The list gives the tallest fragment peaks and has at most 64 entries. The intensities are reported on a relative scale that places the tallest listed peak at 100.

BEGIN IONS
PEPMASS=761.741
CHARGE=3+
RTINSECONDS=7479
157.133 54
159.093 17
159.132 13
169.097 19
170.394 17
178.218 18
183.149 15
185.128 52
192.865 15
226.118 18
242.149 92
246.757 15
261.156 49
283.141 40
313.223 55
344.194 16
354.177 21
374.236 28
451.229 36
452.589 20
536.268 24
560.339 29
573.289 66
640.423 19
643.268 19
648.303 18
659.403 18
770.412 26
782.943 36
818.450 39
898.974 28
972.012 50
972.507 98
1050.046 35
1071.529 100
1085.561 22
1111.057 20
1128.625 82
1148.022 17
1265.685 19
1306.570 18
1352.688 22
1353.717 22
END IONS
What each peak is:
y18^2+ isotope	972.507
b3	242.149
y11	1128.625
a2	157.133
b2	185.128
y18^2+	972.012
y2	261.156
y16^2+	818.450
y15^2+	782.943
y20^2+	1050.046
y5	560.339
y3	374.236
y21^2+	1085.561
PA internal	169.097
y12	1265.685
y6	659.403
Candidate sequences:
1. IAGVFC[Carbamidomethyl]AIVSHPADSVVSVLNK (near certain, 99%)
PTMs: carbamidomethylation on C6
Molecular formula: C102H167N27O30S
Calculated mass: 2282.2093 Da
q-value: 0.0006
Protein's organism: Homo sapiens
Precursor neutral mass: 2282.201 Da

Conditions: Species sampled: Homo sapiens. Sample details: material: retinal pigment epithelium, organelle-enriched fraction; clinical group: no AMD (Minnesota Grading System stage 1). Digestion protease: trypsin. Measured on Orbitrap Fusion Lumos.